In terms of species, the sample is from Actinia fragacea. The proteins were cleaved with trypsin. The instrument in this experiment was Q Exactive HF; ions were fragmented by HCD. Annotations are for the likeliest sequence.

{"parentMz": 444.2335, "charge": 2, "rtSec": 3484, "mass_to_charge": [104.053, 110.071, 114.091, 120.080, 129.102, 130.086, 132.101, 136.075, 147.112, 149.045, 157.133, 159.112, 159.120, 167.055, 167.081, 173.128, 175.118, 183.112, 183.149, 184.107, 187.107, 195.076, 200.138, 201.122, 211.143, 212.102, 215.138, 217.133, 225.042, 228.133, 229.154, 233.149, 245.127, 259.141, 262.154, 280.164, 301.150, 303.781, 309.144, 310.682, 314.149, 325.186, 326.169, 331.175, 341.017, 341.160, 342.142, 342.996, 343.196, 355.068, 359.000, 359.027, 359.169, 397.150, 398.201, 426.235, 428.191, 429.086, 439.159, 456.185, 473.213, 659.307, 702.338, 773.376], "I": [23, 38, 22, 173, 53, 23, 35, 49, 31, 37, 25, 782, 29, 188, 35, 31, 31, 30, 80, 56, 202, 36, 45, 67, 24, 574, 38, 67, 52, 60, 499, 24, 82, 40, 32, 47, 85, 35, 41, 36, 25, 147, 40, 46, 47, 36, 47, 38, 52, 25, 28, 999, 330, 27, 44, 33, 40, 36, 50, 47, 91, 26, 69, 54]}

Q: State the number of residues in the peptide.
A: The peptide has 8 residues.

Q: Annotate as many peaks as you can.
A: y1+ +I 132.101, y2+ +P 229.154, y3+ +N 343.196, b2+ +SV 187.107, b3+ +N 301.150, b4+ +P 398.201, b6+ +FN 659.307, y1-H2O+ 114.091, y2-H2O+ 211.143, y3-H2O+ 325.186, y3-NH3+ 326.169, a2+ 159.112, NPF internal 359.169, NPFN internal 473.213, imm(F) 120.080

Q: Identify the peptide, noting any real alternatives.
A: SVNPFNPI
Estimated probability: 99%

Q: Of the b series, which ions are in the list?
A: b2, b3, b4 and b6.